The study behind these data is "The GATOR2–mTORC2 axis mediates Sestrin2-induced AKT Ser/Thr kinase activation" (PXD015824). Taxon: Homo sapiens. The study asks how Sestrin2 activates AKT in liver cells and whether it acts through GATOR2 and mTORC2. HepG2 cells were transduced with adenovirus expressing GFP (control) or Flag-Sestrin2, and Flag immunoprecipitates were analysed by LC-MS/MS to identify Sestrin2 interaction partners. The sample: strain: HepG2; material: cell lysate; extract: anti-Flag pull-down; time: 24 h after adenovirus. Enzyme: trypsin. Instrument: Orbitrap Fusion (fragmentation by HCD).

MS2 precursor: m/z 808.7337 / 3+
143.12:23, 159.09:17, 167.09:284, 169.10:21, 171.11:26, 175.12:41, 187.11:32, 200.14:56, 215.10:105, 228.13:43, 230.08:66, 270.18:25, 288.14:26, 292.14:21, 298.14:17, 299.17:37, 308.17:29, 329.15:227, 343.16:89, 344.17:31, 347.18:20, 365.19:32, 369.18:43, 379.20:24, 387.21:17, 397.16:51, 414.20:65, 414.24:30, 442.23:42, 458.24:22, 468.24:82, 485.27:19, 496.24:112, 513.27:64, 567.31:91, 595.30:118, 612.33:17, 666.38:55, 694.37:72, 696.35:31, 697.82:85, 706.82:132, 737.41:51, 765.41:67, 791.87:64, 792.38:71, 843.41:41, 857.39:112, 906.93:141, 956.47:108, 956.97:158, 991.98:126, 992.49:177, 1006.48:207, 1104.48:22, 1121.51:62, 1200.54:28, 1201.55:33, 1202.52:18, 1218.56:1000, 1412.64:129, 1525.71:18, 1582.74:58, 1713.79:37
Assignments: 143.12 int AV-CO | 159.09 immonium W | 171.11 int AV | 175.12 y(1) | 187.11 a(2) | 200.14 int NL-CO | 215.10 b(2) | 228.13 int NL | 230.08 int DN | 270.18 int AVV | 288.14 int VMG | 292.14 int H(cam)P | 299.17 int NLA | 308.17 int LH(cam) | 329.15 b(3) | 343.16 int DNL | 344.17 y(2)-NH3 | 365.19 int GLH(cam) | 387.21 int VVMG | 414.20 int DNLA | 442.23 b(4) | 485.27 a(5) | 496.24 b(5)-NH3 | 513.27 b(5) | 595.30 y(4) | 612.33 b(6) | 694.37 b(7)-NH3 | 696.35 y(5) | 697.82 y(10)-H2O 2+ | 706.82 y(10) 2+ | 791.87 y(12) 2+ | 792.38 y(12) 2+ iso1 | 843.41 y(6) | 857.39 y(13) 2+ | 906.93 y(14) 2+ | 956.47 y(15) 2+ | 956.97 y(15) 2+ iso1 | 991.98 y(16) 2+ | 992.49 y(16) 2+ iso1 | 1006.48 y(7) | 1104.48 y(8)-NH3 | 1121.51 y(8) | 1200.54 y(9)-H2O | 1201.55 y(9)-H2O iso1 | 1218.56 y(9) | 1412.64 y(10) | 1525.71 y(11) | 1582.74 y(12) | 1713.79 y(13)
Candidate peptides:
1) VDNLAVVMGLH(cam)PDYFTSFWR [0.90]
Modifications: carbamidomethylation on H11
Elemental formula: C113H162N28O30S
Theoretical neutral mass: 2423.1732 Da
Precursor mass error: +2.5 ppm
Explained intensity: 83%
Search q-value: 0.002
Precursor neutral mass: 2423.179 Da